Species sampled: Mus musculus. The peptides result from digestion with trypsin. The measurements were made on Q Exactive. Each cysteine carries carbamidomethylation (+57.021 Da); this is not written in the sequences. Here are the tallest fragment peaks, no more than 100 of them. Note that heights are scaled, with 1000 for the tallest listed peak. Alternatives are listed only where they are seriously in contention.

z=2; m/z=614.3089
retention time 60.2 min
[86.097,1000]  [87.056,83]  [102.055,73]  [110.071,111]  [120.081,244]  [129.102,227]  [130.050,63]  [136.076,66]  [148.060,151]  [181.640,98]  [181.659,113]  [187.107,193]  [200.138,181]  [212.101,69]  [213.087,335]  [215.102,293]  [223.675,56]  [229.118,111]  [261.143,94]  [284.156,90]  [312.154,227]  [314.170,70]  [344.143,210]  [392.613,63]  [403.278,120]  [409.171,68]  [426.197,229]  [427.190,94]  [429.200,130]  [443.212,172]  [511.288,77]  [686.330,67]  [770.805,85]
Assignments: 148.060 -> y1, 261.143 -> y2, 686.330 -> y6, 215.102 -> b2, 443.212 -> b4, 130.050 -> y1-H2O, 187.107 -> a2, 312.154 -> int(DVP), 344.143 -> int(DID), 426.197 -> int(PDVN), 86.097 -> imm L/I, 87.056 -> imm N, 102.055 -> imm E
Peptide: VDIDVPDVNIE - 99%
Monoisotopic mass: 1226.6030 Da; Intensity explained: 54%; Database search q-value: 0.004; From protein: AHNAK nucleoprotein (Ahnak, E9Q616); Taxon: Mus musculus; Neutral mass: 1226.603 Da